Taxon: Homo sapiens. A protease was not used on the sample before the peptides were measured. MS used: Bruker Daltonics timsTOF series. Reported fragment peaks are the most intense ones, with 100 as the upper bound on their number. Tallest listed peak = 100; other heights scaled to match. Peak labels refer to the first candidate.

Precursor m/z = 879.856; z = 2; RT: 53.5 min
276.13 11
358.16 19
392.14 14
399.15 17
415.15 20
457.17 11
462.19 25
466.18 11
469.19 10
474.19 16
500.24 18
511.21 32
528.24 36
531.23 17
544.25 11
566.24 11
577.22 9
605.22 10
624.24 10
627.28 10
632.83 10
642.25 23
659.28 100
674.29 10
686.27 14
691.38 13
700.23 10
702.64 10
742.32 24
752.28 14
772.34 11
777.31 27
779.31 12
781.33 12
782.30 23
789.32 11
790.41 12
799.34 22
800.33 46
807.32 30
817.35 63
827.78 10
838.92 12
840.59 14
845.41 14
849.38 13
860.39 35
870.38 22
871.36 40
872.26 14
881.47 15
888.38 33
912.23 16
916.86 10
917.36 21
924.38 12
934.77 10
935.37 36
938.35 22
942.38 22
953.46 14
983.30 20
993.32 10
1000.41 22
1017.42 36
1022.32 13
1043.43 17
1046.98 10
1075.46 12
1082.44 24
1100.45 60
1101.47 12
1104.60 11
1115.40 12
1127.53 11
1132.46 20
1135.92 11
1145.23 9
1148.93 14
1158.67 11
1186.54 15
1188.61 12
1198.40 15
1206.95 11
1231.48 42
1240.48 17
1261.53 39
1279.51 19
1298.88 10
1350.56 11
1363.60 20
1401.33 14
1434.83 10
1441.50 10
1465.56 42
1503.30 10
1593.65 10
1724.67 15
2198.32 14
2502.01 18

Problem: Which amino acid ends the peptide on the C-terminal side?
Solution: Residue: phenylalanine (F).

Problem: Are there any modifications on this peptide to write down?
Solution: Negative.

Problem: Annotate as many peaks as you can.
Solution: 627.28 y5, 742.32 y6, 871.36 y7, 942.38 y8, 1043.43 y9, 1100.45 y10, 1231.48 y11, 415.15 b4, 528.24 b5, 659.28 b6, 817.35 b8, 888.38 b9, 1017.42 b10, 1132.46 b11, 1279.51 b12, 1350.56 b13, 1465.56 b14, 1593.65 b15, 276.13 y2-H2O, 392.14 y3-NH3, 462.19 y4-H2O, 924.38 y8-H2O, 1082.44 y10-H2O, 511.21 b5-NH3, 642.25 b6-NH3, 799.34 b8-H2O, 800.33 b8-NH3, 870.38 b9-H2O, 1000.41 b10-NH3, 1115.40 b11-NH3, 1261.53 b12-H2O, 500.24 a5, 860.39 a9, 474.19 int(NDLM)

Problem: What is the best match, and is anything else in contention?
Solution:
#1 GQNDLMGTAEDFADQF	99%

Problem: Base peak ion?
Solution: m/z 659.28 = b6; the first 6 residues (GQNDLM), charge 1+.